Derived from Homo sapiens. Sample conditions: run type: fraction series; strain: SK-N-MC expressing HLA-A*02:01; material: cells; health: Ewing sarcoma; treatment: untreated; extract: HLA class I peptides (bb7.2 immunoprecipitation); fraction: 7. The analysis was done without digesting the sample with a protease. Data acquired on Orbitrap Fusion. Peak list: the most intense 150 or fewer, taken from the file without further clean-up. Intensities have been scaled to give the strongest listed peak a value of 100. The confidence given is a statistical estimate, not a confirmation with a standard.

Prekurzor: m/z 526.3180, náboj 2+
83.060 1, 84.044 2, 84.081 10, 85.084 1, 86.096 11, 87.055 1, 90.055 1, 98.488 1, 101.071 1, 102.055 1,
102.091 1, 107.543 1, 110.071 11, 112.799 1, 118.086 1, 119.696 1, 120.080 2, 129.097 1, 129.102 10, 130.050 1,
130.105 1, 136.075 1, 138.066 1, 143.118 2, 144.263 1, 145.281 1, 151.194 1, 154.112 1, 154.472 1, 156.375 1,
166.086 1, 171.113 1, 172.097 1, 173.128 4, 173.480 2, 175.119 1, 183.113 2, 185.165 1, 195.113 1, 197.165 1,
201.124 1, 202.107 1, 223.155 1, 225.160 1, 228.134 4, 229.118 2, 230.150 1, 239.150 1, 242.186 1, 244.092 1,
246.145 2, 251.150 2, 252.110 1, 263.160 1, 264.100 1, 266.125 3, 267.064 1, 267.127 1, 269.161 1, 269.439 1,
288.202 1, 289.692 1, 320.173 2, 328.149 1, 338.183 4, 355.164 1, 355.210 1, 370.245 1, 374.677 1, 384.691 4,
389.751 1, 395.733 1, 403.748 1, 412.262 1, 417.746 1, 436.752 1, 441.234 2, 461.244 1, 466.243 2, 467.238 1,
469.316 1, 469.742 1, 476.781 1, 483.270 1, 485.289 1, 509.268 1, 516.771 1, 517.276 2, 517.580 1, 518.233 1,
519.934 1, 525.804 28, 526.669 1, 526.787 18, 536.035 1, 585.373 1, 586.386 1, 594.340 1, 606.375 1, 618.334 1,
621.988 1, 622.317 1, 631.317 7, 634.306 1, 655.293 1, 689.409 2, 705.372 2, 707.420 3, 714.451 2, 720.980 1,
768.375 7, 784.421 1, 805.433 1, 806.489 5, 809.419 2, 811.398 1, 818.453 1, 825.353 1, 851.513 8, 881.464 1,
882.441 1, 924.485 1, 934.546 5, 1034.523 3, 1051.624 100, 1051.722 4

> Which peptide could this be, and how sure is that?
SLHQKLVQV, very strong

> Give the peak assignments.
84.044  imm(Q-NH3)
84.081  imm(K-NH3)
85.084  imm(K-NH3) isotope
86.096  imm(L/I)
101.071  imm(Q)
110.071  imm(H)
118.086  y(1)
173.128  a(2)
183.113  b(2)-H2O
201.124  b(2)
228.134  y(2)-H2O
229.118  y(2)-NH3
246.145  y(2)
320.173  b(3)-H2O
338.183  b(3)
370.245  internal-QKL
403.748  b(7)++
417.746  y(7)-NH3++
466.243  b(4)
469.316  internal-QKLV
594.340  b(5)
689.409  b(6)-H2O
707.420  b(6)
714.451  y(6)
806.489  b(7)
851.513  y(7)
934.546  b(8)
1051.624  precursor

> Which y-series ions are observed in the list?
y1, y2, y6 and y7.

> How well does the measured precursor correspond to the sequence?
The deviation from the calculated m/z of 526.3166 is +2.7 ppm.

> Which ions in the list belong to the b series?
b2, b3, b4, b5, b6, b7 and b8.